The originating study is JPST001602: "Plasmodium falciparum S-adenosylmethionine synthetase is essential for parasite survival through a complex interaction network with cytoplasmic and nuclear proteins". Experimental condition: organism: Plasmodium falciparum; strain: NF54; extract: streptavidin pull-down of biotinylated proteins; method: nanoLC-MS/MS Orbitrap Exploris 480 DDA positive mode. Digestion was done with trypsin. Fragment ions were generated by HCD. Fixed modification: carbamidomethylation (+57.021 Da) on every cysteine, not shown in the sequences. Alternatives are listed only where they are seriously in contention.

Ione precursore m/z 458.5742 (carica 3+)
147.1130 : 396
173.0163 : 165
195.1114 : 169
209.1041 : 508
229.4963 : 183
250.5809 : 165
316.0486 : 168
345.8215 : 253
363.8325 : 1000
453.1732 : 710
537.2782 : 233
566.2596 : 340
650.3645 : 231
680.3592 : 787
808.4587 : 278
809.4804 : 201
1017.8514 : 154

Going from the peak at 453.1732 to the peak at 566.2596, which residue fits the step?
Gap: 113.0864 | Match: leucine or isoleucine (L/I) | Residue mass: 113.0841

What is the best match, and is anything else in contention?
HAEDIKYEQLK
Assignment confidence: 99%
Could also be: none

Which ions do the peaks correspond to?
680.3592 = y(5); 453.1732 = b(4); 209.1041 = b(2); 147.1130 = y(1); 566.2596 = b(5); 808.4587 = y(6)

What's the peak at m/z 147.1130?
The peak at m/z 147.1130 belongs to y(1), i.e. the last residue (K), charge 1+.

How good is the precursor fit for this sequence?
The theoretical m/z is 458.5735, which gives an error of +1.5 ppm.

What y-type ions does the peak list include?
y1, y5 and y6.

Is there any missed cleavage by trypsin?
1 missed, following K6.